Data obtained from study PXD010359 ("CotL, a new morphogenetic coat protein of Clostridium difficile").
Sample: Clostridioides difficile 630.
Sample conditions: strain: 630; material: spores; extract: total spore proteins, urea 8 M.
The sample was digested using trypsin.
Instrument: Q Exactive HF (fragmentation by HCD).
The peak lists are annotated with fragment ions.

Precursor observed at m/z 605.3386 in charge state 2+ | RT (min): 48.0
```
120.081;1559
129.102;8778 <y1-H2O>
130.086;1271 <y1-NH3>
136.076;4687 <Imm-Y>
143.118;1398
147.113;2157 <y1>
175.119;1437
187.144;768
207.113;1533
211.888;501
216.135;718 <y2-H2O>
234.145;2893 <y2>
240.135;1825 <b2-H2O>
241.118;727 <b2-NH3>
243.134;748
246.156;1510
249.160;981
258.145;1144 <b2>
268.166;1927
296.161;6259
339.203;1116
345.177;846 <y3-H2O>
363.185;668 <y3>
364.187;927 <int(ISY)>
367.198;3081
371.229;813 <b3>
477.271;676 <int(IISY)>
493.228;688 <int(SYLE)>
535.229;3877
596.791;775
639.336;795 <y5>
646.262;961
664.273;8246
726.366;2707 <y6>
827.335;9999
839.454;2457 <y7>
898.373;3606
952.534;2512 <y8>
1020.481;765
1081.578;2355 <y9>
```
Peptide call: KEIISYLESK, probability 0.99
Theoretical neutral mass: 1208.6653 Da
Precursor error: -2.2 ppm
Explained intensity: 44%
Backbone bonds with an ion: 8 of 9
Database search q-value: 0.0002
Protein: Ribose-5-phosphate isomerase 2 (rpiB2, Q180X7)
Organism: Clostridioides difficile
Residues whose order the peaks leave open: Y6-L7